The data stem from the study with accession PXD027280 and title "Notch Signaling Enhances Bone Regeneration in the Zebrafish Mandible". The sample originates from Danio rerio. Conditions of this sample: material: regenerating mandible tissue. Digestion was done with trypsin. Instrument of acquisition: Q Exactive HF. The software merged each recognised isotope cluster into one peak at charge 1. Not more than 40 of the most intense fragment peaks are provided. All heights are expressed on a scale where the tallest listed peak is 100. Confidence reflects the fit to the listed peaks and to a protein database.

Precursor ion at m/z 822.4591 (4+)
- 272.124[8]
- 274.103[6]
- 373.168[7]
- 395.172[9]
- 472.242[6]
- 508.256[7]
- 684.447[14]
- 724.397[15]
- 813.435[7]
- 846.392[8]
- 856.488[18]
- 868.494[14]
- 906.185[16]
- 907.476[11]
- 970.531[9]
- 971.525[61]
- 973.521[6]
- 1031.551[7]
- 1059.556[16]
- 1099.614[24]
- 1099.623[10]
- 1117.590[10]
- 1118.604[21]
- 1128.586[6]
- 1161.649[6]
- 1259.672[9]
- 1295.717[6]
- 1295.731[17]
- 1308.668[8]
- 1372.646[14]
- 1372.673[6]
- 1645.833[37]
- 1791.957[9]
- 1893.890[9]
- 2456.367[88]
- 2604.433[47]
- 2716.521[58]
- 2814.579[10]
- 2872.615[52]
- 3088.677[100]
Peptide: VVSEGVLFPLQRPNVELNPVKN[+0.9840]GDSPIIVR
Certainty: 0.90
Other contenders: none in contention
Calculated mass: 3285.8085 Da | Protein match: Complement C3a.1 precursor (c3a.1, A0A8M1P7C1) | Residues: 917-946 | Organism: Danio rerio | Neutral mass: 3285.807 Da
Peak annotations: 684.447 = y6; 856.488 = y8; 971.525 = y9; 1099.614 = y10; 1295.731 = y12; 2456.367 = y22; 868.494 = y23(3+); 2716.521 = y24; 906.185 = y24(3+); 2872.615 = y26; 3088.677 = y28; 472.242 = b5; 813.435 = b8-H2O; 274.103 = SEG internal